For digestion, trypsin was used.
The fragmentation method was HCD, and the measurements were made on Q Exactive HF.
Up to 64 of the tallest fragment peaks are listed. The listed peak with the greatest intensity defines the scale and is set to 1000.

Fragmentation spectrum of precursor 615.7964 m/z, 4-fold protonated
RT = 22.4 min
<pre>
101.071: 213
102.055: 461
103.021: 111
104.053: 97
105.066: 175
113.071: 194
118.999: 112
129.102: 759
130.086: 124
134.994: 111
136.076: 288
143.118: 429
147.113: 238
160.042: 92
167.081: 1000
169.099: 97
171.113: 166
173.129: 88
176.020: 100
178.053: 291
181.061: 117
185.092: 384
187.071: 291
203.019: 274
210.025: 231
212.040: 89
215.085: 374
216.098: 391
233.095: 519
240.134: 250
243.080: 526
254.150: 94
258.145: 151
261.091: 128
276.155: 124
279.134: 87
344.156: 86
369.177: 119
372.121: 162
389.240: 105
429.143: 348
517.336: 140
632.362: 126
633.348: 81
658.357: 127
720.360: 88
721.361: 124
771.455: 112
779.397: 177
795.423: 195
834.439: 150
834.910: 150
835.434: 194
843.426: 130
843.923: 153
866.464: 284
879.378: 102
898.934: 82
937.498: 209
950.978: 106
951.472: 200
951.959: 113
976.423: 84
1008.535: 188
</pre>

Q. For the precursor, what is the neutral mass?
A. 2459.156 Da, i.e. (m/z − 1.00728) × 4.

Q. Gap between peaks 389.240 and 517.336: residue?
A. Measured gap 128.096 versus residue mass 128.095: a match to lysine (K).

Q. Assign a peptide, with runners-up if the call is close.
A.
1) EMEGLSQQYEEKAAAYDKLEK: 0.99

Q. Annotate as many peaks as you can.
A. 101.07 imm Q, 102.06 a1, 104.05 imm M, 129.10 y1-H2O, 130.09 y1-NH3, 136.08 imm Y, 147.11 y1, 233.10 a2, 243.08 b2-H2O, 258.15 y2-H2O, 261.09 b2, 276.16 y2, 344.16 SQQ internal, 372.12 b3-H2O, 389.24 y3, 429.14 b4-H2O, 517.34 y4, 632.36 y5, 633.35 y11^2, 779.40 y13^2, 795.42 y6, 834.91 y14-NH3^2, 843.43 y14^2, 843.92 y14^2 iso1, 866.46 y7, 898.93 y15-NH3^2, 937.50 y8, 950.98 y16^2, 951.47 y16^2 iso1, 1008.54 y9

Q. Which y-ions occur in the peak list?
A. y1, y2, y3, y4, y5, y6, y7, y8, y9, y11, y13, y14 and y16.

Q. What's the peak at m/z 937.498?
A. The ion y8 accounts for m/z 937.498: the last 8 residues (AAYDKLEK), charge 1+.

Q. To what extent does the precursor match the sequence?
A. The calculated m/z is 615.7954, so the error is +1.6 ppm.